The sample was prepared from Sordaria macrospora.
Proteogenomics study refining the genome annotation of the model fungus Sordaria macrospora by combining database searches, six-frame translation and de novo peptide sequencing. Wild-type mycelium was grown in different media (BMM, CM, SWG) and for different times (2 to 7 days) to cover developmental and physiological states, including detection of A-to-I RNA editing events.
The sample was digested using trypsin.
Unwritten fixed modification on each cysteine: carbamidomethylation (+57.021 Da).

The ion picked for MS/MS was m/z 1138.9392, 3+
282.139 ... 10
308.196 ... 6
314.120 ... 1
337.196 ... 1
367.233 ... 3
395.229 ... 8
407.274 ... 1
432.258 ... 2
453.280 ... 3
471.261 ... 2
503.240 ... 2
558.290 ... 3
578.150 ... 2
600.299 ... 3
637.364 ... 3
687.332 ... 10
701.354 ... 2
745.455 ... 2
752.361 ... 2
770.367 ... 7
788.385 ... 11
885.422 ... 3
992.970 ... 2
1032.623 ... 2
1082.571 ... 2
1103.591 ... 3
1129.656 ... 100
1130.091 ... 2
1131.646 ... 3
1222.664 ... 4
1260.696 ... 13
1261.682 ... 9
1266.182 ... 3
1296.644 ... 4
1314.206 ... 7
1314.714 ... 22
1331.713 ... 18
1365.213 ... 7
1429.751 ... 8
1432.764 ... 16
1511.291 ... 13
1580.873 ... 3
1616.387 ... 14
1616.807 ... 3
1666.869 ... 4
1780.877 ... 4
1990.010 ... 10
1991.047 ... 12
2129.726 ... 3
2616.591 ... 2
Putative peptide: SPPIYETPSPINKPLNSFTAMPSSIITVLGSR
Assignment confidence: 90%
Chemical formula: C154H248N38O47S
Precursor error: +1.5 ppm
Intensity explained: 70%
Species: Sordaria macrospora
Observed mass: 3413.796 Da
Residues whose order the peaks leave open: S1-I4, S9-N12, P14-N16, S17-F18, S23-I25, I26-V28, L29-R32
Peak annotations: 432.26 (y4); 745.46 (y7); 1032.62 (y10); 1129.66 (y11); 1260.70 (y12); 1331.71 (y13); 1432.76 (y14); 1666.87 (y16); 1991.05 (y19); 1314.21 (y25(2+)); 395.23 (b4); 558.29 (b5); 687.33 (b6); 788.39 (b7); 885.42 (b8); 1296.64 (b12); 1314.71 (y13-NH3); 770.37 (b7-H2O); 367.23 (a4); 308.20 (int(PPI)); 453.28 (int(PINK)); 471.26 (int(PPIY)); 600.30 (int(PPIYE)); 637.36 (int(PSPINK))